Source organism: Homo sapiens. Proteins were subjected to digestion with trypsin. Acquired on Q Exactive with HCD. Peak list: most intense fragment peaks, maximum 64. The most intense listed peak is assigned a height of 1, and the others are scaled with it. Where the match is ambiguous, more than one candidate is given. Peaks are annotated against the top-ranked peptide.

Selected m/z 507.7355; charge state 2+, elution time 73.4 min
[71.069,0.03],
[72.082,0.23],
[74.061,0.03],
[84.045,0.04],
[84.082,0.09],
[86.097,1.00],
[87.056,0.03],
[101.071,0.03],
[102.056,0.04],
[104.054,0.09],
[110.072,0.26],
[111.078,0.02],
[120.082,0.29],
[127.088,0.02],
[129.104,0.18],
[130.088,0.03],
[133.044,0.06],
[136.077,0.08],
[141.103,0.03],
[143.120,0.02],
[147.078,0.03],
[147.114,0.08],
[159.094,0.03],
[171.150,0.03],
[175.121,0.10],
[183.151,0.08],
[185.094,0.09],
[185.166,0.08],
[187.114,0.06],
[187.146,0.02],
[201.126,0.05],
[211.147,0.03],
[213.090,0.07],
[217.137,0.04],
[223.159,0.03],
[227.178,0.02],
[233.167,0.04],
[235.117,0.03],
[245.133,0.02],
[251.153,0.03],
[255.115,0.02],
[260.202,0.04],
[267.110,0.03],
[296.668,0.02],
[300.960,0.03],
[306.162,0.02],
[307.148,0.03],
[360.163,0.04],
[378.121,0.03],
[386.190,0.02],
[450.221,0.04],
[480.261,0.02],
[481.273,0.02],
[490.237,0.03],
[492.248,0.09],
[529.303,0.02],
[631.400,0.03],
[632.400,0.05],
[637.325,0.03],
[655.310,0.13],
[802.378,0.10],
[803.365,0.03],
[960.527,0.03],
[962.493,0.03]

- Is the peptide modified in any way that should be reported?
  Nope.

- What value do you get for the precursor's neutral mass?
  1013.456 Da, obtained as 2 × (m/z − 1.00728).

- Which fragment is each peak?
  y1 at 175.121; y2 at 306.162; y3 at 492.248; y4 at 655.310; y5 at 802.378; y6^2 at 450.221; b2 at 213.090; b3 at 360.163; a2 at 185.094; immonium M at 104.054; immonium F at 120.082; immonium Y at 136.077; immonium W at 159.094

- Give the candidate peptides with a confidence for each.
  DPFYWMR
Confidence: 99%

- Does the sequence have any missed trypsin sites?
  It has none.